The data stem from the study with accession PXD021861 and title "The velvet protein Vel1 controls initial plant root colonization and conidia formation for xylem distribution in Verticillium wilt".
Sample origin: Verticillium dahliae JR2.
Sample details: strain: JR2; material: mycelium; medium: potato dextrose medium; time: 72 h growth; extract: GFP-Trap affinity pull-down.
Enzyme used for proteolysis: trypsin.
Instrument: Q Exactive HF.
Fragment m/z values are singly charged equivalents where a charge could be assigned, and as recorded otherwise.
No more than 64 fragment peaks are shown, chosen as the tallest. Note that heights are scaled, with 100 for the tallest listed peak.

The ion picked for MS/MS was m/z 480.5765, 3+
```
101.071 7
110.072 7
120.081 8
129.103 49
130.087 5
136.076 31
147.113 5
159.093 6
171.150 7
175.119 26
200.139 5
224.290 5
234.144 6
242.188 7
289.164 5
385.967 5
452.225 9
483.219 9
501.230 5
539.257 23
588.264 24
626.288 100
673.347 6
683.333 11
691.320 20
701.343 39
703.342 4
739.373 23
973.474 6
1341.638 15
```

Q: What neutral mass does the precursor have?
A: 1438.708 Da, from (m/z − 1.00728) × 3.

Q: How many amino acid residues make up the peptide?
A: Residues: 13.

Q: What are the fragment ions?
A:
mz,ion
175.12,y1
289.16,y2
452.23,y3
539.26,y4
626.29,y5
739.37,y6
501.23,b5
588.26,b6
701.34,b7
483.22,b5-H2O
683.33,b7-H2O
673.35,a7
136.08,Y immonium

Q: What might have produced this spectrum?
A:
- KGEAN(+0.98)SIISSYNR, probability 95%

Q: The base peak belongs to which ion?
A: m/z 626.288: y5, the last 5 residues (SSYNR), charge 1+.